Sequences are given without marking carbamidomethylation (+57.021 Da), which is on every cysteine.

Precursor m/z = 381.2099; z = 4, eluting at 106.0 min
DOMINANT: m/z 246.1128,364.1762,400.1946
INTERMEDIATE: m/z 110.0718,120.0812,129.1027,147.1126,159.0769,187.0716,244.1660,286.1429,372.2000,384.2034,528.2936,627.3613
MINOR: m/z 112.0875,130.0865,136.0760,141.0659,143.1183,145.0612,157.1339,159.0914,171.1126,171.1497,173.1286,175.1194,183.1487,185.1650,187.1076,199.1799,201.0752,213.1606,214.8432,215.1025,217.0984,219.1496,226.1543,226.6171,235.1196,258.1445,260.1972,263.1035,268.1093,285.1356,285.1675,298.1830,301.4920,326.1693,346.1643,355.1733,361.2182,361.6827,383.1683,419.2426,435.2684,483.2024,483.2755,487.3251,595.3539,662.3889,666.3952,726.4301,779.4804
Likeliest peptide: RENPLDAVVFHPK
Certainty: 99%
Monoisotopic mass: 1520.8100 Da
Intensity explained: 57%
Protein: Porphobilinogen deaminase (HMBS, A0A8V0ZS97)
Protein's organism: Gallus gallus
Measured neutral mass: 1520.810 Da
Fragment ions:
110.0718 → Imm-H
112.0875 → Imm-R-17
120.0812 → Imm-F
129.1027 → y1-18
130.0865 → y1-17
143.1183 → int. AV-28
147.1126 → y1
159.0769 → int. DA-28
171.1126 → int. AV
187.0716 → int. DA
226.1543 → y2-18
235.1196 → int. HP
244.1660 → y2
285.1356 → int. FH
326.1693 → int. PLD
372.2000 → a3
383.1683 → b3-17
384.2034 → int. VFH
400.1946 → b3
483.2755 → int. VVFH
528.2936 → y4
627.3613 → y5
726.4301 → y6

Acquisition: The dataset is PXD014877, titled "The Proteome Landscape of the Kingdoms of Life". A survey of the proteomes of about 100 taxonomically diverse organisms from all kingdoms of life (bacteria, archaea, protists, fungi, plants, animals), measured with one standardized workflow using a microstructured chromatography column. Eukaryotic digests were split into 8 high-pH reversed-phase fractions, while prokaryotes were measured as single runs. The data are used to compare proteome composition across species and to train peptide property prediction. Sample conditions: organism: Gallus gallus; fraction: high-pH fraction 7. The peptides come from proteins digested with trypsin. MS/MS on Q Exactive, fragmentation by HCD.